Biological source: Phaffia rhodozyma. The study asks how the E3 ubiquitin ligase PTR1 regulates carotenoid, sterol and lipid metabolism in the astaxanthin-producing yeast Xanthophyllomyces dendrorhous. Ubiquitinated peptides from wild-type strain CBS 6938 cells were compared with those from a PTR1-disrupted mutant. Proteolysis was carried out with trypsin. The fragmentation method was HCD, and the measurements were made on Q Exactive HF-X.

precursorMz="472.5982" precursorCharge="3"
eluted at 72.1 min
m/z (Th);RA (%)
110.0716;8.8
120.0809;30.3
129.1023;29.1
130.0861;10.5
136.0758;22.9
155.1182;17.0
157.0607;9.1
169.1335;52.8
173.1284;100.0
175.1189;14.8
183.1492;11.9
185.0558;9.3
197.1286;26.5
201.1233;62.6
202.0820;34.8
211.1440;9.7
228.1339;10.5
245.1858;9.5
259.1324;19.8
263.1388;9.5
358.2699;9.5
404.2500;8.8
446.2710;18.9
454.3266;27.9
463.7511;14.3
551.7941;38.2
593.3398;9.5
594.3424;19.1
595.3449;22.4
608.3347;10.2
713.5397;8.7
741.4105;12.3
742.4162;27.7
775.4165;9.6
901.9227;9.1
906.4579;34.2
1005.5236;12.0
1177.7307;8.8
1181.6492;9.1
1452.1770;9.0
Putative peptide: TVIPVMEELKEK
Confidence: confident
PTMs: none
Chemical formula: C63H110N14O20S
Share of listed intensity explained: 38%
Backbone bonds with an ion: 6 of 11
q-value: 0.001
Organism: Phaffia rhodozyma
Measured neutral mass: 1414.773 Da
Order taken from the database: T1-V2, E7-L9, K10-K12
Annotated peaks:
m/z 129.1023: y1-H2O+
m/z 130.0861: y1-NH3+
m/z 173.1284: a2+
m/z 201.1233: b2+
m/z 404.2500: y3+
m/z 551.7941: y9++
m/z 608.3347: y10++
m/z 775.4165: y6+
m/z 906.4579: y7+
m/z 1005.5236: y8+